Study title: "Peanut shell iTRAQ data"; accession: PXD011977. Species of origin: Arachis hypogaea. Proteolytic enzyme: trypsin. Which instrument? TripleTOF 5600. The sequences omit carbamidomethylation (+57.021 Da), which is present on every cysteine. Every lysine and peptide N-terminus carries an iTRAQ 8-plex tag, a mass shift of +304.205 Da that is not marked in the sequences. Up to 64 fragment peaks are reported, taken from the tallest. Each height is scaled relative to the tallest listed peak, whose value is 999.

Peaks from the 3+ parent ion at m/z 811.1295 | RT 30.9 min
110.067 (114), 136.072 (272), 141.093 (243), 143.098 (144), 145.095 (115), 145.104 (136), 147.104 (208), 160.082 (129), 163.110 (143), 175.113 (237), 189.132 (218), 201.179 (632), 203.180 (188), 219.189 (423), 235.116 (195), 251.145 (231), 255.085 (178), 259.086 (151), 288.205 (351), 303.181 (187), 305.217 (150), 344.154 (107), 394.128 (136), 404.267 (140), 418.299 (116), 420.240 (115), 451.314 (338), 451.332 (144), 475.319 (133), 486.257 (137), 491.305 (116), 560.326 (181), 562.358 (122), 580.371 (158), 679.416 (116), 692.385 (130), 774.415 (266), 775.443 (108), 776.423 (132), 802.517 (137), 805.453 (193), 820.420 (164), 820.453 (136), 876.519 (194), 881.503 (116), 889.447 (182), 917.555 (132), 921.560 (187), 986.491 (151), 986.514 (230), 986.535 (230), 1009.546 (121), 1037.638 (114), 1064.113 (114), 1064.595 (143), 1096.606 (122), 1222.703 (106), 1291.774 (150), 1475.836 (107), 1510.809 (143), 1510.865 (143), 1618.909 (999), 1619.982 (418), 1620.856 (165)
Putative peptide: DKDEIWDEIVEK
Match probability: 90%
Runners-up: n/a
Mods: only the fixed ones | Monoisotopic mass: 2430.3410 Da | Explained intensity: 14% | Cleavages seen: 7 of 11 | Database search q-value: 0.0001 | Measured neutral mass: 2430.367 Da | Order taken from the database: K2-E4, I5-D7
Annotated peaks:
y1: 451.314
y2: 580.371
y3: 679.416
y5: 921.560
b1: 420.240
b4: 1096.606
b7: 1510.809
b8(2+): 820.420
y2-18: 562.358
precursor-17(3+): 805.453